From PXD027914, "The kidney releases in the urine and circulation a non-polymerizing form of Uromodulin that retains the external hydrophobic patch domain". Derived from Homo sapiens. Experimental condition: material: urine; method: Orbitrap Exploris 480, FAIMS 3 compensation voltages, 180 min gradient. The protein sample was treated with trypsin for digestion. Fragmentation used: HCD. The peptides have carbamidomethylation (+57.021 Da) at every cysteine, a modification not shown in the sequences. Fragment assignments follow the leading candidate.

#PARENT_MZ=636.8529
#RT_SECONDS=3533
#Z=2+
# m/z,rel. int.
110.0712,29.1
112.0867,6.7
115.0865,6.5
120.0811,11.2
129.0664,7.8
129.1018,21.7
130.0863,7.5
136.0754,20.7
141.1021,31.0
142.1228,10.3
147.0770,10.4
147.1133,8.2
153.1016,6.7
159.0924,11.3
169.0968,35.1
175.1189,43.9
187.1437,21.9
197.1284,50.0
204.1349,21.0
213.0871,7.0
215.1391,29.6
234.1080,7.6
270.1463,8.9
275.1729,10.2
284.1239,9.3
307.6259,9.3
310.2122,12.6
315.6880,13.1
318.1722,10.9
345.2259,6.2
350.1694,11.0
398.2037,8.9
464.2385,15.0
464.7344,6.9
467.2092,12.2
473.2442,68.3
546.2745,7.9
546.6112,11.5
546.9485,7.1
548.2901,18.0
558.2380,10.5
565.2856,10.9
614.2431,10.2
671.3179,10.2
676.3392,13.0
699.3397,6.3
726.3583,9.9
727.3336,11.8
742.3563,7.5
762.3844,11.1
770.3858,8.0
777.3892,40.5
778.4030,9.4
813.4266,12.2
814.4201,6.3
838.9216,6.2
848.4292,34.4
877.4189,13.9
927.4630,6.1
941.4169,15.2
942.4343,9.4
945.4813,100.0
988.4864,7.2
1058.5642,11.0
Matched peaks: y1 = 147.1133, y2 = 204.1349, y3 = 275.1729, y5 = 548.2901, y6 = 676.3392, y7 = 777.3892, y8 = 848.4292, y9 = 945.4813, y9++ = 473.2442, y10 = 1058.5642, b2 = 215.1391, y1-H2O = 129.1018, y1-NH3 = 130.0863, y9-H2O = 927.4630, y9-H2O++ = 464.2385, y9-NH3++ = 464.7344, b2-H2O = 197.1284, b3-H2O = 310.2122, a2 = 187.1437, int. AG = 129.0664, int. PA-CO = 141.1021, int. PA = 169.0968, int. PAT = 270.1463, int. PATQ = 398.2037, int. PATQC = 558.2380, int. PATQCL = 671.3179
What it could be: {"LTLPATQCLAGK": "99%"}
Modifications: only the fixed ones | Precursor error: +0.4 ppm | Intensity explained: 59% | Bonds covered: 9 of 11 | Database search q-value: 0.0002 | Observed mass: 1271.691 Da | Stretches of unproven order: L1-T2, C8-L9